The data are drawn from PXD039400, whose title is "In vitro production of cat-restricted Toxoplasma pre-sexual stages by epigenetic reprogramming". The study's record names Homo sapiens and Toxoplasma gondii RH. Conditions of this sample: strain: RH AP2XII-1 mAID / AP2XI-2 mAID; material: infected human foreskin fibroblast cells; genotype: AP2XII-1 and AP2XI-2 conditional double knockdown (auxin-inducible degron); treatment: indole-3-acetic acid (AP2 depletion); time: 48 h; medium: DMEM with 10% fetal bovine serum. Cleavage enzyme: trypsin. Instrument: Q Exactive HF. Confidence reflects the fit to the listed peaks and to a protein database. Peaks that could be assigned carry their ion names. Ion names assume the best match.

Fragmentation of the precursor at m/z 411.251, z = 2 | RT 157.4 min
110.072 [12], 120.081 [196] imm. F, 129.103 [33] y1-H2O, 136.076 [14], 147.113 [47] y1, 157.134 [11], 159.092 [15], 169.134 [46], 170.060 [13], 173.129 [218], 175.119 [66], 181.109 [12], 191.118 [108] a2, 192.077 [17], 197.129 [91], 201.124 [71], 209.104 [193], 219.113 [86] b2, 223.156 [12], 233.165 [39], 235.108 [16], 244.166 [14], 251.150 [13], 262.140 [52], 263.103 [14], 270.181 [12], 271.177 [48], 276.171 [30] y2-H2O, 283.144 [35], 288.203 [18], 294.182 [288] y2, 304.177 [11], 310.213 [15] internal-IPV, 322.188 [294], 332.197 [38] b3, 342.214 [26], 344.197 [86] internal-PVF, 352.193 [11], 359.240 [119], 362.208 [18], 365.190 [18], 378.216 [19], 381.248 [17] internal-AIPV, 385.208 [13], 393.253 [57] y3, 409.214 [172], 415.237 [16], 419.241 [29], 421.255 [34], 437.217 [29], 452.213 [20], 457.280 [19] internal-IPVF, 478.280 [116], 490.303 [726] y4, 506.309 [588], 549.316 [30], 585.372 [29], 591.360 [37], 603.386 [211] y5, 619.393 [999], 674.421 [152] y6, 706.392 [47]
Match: FAIPVFK
Certainty: 99%
Other contenders: none
Chemical formula: C43H64N8O8 | Theoretical neutral mass: 820.4847 Da | Intensity explained: 36% | Backbone bonds with an ion: 6 of 6 | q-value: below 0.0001 | From protein: dolichyl-diphosphooligosaccharide--protein glycotransferase (BN1205_024140, B6KJL1) | Position in protein: 487-493 | Taxon: Toxoplasma gondii | Precursor neutral mass: 820.487 Da | Order not shown by the fragments: none